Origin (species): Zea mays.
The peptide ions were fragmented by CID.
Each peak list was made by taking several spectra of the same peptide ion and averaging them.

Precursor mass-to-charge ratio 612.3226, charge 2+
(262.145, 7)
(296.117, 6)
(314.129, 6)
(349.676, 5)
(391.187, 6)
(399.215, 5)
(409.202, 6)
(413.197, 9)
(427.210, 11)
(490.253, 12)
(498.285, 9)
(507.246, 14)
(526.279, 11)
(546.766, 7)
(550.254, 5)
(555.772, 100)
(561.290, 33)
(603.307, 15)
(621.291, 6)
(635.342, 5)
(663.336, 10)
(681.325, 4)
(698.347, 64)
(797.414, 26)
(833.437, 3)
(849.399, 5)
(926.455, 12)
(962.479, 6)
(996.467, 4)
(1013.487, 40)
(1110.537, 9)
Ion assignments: {"262.145": "y2", "296.117": "int. PSE-18", "314.129": "int. PSE", "349.676": "y6^2", "391.187": "y3", "399.215": "y7^2", "409.202": "b4-18", "413.197": "int. PSEV", "427.210": "b4", "490.253": "y4", "498.285": "a5", "507.246": "y9^2", "526.279": "b5", "546.766": "y10-18^2", "550.254": "int. PSEVH", "555.772": "y10^2", "561.290": "y5", "603.307": "prec-18^2", "621.291": "int. PSEVHA", "635.342": "a6", "663.336": "b6", "681.325": "y6-17", "698.347": "y6", "797.414": "y7", "833.437": "b8", "926.455": "y8", "962.479": "b9", "996.467": "y9-17", "1013.487": "y9", "1110.537": "y10"}
Top candidate: LPSEVHAVESR, secure, 99%
PTMs: none; Formula: C52H86N16O18; Cleavages seen: 9 of 10; Stretches of unproven order: S10-R11